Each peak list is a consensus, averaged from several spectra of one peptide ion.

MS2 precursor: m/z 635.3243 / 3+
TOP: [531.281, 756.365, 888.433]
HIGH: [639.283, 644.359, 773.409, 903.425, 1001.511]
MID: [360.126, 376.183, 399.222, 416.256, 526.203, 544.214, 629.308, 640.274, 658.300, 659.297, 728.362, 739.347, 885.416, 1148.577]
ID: QC[+57.0215]APSIVFIDEIDAIGR - secure, 99%
Chemical formula: C83H134N22O27S
Share of listed intensity explained: 95%
Order not fixed by the main ion series: Q1-A3, P4-S5, I6-V7, A14-R17
Peak labels: 416.256 y4 | 531.281 y5 | 644.359 y6 | 773.409 y7 | 888.433 y8 | 1001.511 y9 | 1148.577 y10 | 360.126 b3 | 544.214 b5 | 756.365 b7 | 903.425 b8 | 399.222 y4-NH3 | 526.203 b5-H2O | 639.283 b6-H2O | 640.274 b6-NH3 | 739.347 b7-NH3 | 885.416 b8-H2O | 728.362 a7 | 629.308 p-H2O+++ | 376.183 FID internal

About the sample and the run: The material is from Zea mays. Acquired with CID fragmentation.